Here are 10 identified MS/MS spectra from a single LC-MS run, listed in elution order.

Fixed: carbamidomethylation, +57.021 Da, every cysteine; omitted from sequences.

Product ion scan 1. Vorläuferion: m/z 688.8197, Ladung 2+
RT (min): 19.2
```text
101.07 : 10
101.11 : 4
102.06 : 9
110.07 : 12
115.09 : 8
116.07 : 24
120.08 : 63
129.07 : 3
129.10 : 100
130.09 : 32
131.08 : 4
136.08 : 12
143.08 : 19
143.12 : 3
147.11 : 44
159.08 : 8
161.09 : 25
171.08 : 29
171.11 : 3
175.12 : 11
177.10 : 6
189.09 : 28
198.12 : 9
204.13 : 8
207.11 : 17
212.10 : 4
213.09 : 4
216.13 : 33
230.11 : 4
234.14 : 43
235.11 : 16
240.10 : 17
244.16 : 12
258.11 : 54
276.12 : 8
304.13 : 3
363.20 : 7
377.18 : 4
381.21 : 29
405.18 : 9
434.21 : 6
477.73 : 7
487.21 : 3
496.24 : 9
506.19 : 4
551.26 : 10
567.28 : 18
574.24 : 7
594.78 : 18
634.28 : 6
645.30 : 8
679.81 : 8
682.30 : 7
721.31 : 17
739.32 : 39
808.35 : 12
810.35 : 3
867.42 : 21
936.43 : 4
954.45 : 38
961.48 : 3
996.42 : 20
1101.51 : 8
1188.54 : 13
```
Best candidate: STSFSKGDADFSK
Confidence: confident
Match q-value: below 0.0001
Protein's organism: Phaeodactylum tricornutum
Peaks accounted for:
ion	m/z
y1-H2O	129.10
immonium F	120.08
b3-H2O	258.11
y1	147.11
y2	234.14
y7	739.32
y9	954.45
y2-H2O	216.13
y1-NH3	130.09
b2-H2O	171.08
y3	381.21
b2	189.09
a2	161.09
y8	867.42
b10	996.42
y11 2+	594.78
y5	567.28
y7-H2O	721.31
internal-SF-CO	207.11
internal-SF	235.11
y11	1188.54
y10 2+	551.26
y4	496.24
b4-H2O	405.18
b3	276.12
y12 2+	645.30
precursor-H2O 2+	679.81
y10	1101.51
y3-H2O	363.20
y9 2+	477.73
y6	682.30
y8 2+	434.21
y9-H2O	936.43
immonium K	101.11

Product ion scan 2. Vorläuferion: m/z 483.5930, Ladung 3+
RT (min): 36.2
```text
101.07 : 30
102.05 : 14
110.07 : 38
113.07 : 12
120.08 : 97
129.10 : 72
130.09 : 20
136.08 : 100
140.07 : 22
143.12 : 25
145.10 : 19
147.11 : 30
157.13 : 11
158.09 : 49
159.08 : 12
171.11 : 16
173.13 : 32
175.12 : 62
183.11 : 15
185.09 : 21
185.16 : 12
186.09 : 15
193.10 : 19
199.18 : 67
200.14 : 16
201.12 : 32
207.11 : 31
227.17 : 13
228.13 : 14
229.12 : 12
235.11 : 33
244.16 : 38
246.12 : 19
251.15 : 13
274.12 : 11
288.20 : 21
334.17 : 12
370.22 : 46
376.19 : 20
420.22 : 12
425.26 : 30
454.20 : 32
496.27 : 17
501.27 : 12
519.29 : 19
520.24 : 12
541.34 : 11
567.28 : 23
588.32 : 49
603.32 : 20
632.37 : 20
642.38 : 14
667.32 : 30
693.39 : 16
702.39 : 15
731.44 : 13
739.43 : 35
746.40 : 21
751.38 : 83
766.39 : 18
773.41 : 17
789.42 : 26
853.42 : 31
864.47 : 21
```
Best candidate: QTQNLIYYHLR
Confidence: confident
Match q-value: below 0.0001
Protein's organism: Phaeodactylum tricornutum
Peaks accounted for:
ion	m/z
immonium Y	136.08
y5	751.38
y1	175.12
y1-NH3	158.09
y4	588.32
immonium H	110.07
b4-H2O	454.20
y3	425.26
a1	101.07
b5-H2O	567.28
y2	288.20
y6	864.47
y5 2+	376.19

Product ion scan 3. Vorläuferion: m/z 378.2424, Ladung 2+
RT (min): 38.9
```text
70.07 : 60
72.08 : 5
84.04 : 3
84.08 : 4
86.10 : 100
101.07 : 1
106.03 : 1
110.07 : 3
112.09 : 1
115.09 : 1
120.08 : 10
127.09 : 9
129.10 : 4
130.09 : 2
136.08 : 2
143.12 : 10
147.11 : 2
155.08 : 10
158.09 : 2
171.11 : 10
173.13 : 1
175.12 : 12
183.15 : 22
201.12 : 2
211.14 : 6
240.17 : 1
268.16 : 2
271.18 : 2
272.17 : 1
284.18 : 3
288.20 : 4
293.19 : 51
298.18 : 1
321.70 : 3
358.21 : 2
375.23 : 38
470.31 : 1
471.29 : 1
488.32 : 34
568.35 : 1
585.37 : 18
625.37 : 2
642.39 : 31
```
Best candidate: LGPLSLR
Confidence: confident
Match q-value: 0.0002
Protein's organism: Phaeodactylum tricornutum
Peaks accounted for:
ion	m/z
immonium L/I	86.10
immonium P	70.07
y5 2+	293.19
y3	375.23
y4	488.32
y6	642.39
internal-PL-CO	183.15
y5	585.37
y1	175.12
a2	143.12
internal-GP	155.08
b2	171.11
internal-GP-CO	127.09
internal-PL	211.14
y2	288.20
y6 2+	321.70
y5-H2O 2+	284.18
b3	268.16
internal-LS	201.12
y1-NH3	158.09
y6-NH3	625.37
y3-NH3	358.21
y2-NH3	271.18
internal-PLS	298.18
internal-LS-CO	173.13
y4-NH3	471.29
y4-H2O	470.31
immonium R-NH3	112.09
a3	240.17
y5-NH3	568.35

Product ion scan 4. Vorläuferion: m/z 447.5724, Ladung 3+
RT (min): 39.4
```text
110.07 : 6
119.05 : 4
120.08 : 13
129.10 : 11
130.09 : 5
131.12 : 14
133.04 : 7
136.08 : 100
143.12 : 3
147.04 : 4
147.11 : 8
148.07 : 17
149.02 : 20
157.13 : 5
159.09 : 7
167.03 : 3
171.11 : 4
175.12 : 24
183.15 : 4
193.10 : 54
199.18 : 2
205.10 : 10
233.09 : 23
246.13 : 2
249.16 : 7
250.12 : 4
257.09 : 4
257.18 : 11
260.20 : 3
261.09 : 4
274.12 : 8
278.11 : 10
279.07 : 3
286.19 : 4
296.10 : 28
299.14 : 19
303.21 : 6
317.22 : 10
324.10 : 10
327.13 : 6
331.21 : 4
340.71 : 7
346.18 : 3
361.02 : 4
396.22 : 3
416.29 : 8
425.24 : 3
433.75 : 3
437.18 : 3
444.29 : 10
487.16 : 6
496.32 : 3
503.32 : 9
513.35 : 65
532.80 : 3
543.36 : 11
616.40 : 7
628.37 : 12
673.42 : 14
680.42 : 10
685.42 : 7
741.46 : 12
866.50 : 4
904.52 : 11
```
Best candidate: ICYYIDPIKR
Confidence: confident
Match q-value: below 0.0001
Protein's organism: Phaeodactylum tricornutum
Peaks accounted for:
ion	m/z
immonium Y	136.08
y4	513.35
y1	175.12
y6	741.46
y5	628.37
y7	904.52
y4 2+	257.18
y3	416.29
b2	274.12
immonium C(cam)	133.04
y2	303.21
internal-CYY	487.16
y2-NH3	286.19
b3	437.18
y4-NH3	496.32
a2	246.13

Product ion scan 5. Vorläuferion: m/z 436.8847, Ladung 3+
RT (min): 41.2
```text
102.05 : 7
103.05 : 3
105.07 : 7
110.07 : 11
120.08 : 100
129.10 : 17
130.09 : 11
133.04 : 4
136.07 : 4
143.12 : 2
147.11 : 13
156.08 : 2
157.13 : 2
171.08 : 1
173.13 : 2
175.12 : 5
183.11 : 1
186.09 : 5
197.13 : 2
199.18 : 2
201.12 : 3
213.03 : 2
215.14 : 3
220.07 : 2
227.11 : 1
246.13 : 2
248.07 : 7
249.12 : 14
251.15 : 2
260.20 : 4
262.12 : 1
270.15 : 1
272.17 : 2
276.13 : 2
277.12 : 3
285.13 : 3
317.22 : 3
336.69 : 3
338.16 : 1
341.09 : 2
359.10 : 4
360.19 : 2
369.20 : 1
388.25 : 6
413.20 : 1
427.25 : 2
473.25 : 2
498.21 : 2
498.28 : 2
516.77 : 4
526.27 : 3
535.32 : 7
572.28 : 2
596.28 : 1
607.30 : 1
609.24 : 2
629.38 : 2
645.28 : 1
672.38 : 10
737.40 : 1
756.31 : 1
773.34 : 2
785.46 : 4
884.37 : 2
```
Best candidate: FESCIHFAGLK
Confidence: confident
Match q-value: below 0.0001
Protein's organism: Phaeodactylum tricornutum
Peaks accounted for:
ion	m/z
immonium F	120.08
y1-H2O	129.10
a2	249.12
y1	147.11
y1-NH3	130.09
immonium H	110.07
y6	672.38
internal-SC	248.07
y5	535.32
immonium E	102.05
y4	388.25
y9 2+	516.77
immonium C(cam)	133.04
y7	785.46
y2	260.20
y3	317.22
internal-HF	285.13
b2	277.12
y6 2+	336.69
internal-FAG	276.13
internal-SCIH	498.21
y8 2+	473.25
y10-H2O 2+	572.28
internal-IH	251.15
internal-SC-CO	220.07
b6-H2O	756.31

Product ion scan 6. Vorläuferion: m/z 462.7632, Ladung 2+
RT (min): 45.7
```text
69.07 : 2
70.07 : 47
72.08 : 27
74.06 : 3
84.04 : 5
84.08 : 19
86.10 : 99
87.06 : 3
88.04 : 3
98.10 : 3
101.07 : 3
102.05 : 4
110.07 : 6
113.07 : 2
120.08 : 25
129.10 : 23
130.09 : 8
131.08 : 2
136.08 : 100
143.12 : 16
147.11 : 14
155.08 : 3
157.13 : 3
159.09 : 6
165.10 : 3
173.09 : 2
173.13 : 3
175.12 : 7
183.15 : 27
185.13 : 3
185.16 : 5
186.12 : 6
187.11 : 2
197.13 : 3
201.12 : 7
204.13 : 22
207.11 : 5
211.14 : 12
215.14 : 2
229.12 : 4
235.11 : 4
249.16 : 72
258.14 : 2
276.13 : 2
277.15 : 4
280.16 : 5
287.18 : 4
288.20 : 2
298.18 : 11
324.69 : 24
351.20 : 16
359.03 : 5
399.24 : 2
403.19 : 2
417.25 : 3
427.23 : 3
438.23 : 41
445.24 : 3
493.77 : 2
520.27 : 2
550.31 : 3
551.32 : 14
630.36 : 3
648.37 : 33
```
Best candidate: YIPISFGK
Confidence: confident
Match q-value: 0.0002
Protein's organism: Phaeodactylum tricornutum
Peaks accounted for:
ion	m/z
immonium Y	136.08
immonium L/I	86.10
a2	249.16
immonium P	70.07
y4	438.23
y6	648.37
internal-IP-CO	183.15
immonium F	120.08
y6 2+	324.69
y1-H2O	129.10
y2	204.13
immonium K-NH3	84.08
y3	351.20
y1	147.11
y5	551.32
internal-IP	211.14
internal-PIS	298.18
y1-NH3	130.09
internal-IS	201.12
y2-H2O	186.12
internal-PIS-H2O	280.16
internal-SF-CO	207.11
b2	277.15
internal-SF	235.11
internal-PISF	445.24
internal-IS-CO	173.13
y6-H2O	630.36
y2-NH3	187.11

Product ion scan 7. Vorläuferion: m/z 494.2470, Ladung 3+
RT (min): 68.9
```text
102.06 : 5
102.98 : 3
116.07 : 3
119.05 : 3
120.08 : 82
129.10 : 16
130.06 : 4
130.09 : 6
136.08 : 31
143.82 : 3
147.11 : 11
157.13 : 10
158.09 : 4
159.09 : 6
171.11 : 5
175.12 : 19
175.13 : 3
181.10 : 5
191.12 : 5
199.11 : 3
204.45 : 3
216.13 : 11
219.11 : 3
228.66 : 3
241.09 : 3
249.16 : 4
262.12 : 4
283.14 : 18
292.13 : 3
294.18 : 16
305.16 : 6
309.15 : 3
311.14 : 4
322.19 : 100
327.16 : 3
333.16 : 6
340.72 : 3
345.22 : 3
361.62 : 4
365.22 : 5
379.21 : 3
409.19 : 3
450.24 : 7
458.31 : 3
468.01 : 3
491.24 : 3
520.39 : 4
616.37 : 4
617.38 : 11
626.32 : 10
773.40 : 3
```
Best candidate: YFPTQAFNFAFK
Confidence: confident
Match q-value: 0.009
Protein's organism: Phaeodactylum tricornutum
Peaks accounted for:
ion	m/z
immonium F	120.08
immonium Y	136.08
a2	283.14
y1-H2O	129.10
y2	294.18
y1	147.11
y5	626.32
internal-AFN	333.16
y1-NH3	130.09
internal-PT-H2O	181.10
internal-PT-CO	171.11
internal-AF-CO	191.12
y3	365.22
internal-FN	262.12
b2	311.14
internal-PTQ	327.16
y6	773.40
internal-PT	199.11
internal-AF	219.11
internal-PTQ-H2O	309.15

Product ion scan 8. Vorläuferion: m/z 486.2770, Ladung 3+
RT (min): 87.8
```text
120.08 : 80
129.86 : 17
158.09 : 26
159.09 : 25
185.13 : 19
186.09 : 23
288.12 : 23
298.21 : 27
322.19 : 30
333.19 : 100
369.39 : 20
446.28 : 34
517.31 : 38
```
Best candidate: NAATDVAALLALWK
Confidence: probable
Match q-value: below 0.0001
Protein's organism: Phaeodactylum tricornutum
Peaks accounted for:
ion	m/z
y2	333.19
y4	517.31
y3	446.28
internal-ALL	298.21
a2	158.09
immonium W	159.09
internal-ATD	288.12
b2	186.09
internal-AL	185.13

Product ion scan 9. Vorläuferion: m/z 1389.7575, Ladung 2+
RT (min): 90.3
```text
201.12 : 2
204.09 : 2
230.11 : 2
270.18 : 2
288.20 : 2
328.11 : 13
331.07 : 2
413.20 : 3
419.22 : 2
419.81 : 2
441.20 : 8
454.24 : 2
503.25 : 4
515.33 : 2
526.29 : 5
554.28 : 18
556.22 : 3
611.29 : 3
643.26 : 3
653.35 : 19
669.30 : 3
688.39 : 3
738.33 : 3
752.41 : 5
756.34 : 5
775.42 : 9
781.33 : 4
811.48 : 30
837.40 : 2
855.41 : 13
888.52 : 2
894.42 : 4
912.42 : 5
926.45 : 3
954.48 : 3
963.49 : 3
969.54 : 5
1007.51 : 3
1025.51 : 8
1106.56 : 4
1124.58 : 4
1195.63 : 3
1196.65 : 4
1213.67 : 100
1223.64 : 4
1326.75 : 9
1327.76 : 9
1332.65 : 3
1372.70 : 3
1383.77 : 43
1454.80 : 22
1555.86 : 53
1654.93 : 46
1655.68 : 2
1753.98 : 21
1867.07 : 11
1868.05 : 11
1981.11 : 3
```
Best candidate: GLVSDPDDLLVVTAGLPFGTPGAANIIR
Confidence: probable
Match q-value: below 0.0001
Peaks accounted for:
ion	m/z
y12	1213.67
y16	1555.86
y17	1654.93
y14	1383.77
y8	811.48
y15	1454.80
y18	1753.98
internal-PDDLLV	653.35
internal-PDDLL	554.28
internal-DPD	328.11
y19	1867.07
y13 M+1	1327.76
y13	1326.75
internal-PDDL	441.20
b10	1025.51
y10	969.54
b9	912.42
y12-NH3	1196.65
b11-H2O	1106.56
b11	1124.58
b9-H2O	894.42
b8-H2O	781.33
b12	1223.64
b10-H2O	1007.51
internal-TAG	230.11
internal-VT	201.12
y4	515.33
y2	288.20
b3	270.18

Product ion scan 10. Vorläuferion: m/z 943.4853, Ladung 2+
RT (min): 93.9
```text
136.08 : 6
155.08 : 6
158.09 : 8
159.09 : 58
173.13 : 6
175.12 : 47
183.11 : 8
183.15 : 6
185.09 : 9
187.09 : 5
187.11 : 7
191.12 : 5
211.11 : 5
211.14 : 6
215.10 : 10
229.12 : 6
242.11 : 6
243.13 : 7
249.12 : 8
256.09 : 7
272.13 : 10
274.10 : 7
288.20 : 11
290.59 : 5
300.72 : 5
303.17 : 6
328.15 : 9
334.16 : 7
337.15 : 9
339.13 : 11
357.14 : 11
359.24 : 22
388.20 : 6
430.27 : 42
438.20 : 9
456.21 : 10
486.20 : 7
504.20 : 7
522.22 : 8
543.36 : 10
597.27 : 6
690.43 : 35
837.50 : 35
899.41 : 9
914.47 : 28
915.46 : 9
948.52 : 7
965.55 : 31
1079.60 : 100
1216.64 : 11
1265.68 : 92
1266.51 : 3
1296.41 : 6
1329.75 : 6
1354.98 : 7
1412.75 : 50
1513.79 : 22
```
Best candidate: VDGTTFWNQFFIAALR
Confidence: confident
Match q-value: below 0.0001
Peaks accounted for:
ion	m/z
y9	1079.60
y10	1265.68
immonium W	159.09
y11	1412.75
y1	175.12
y4	430.27
y6	690.43
y7	837.50
y8	965.55
y12	1513.79
y3	359.24
y2	288.20
b5-H2O	456.21
y5	543.36
b2	215.10
b3	272.13
internal-TF	249.12
y1-NH3	158.09
internal-DGT-H2O	256.09
internal-FW	334.16
internal-DGT	274.10
y8-NH3	948.52
a2	187.11

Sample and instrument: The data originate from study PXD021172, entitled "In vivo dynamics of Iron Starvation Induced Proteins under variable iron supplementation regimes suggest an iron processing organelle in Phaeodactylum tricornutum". Taxonomy: Phaeodactylum tricornutum. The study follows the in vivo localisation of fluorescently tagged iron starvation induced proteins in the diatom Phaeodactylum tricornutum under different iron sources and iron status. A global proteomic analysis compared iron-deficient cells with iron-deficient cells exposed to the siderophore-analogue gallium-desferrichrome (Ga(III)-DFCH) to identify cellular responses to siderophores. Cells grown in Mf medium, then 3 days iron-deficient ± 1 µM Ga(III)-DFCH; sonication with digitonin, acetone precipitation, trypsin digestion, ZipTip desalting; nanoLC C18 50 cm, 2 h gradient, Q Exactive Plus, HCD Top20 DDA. Sample conditions: material: cells. Enzymatic digestion was performed using trypsin. Analysis was carried out on Q Exactive Plus.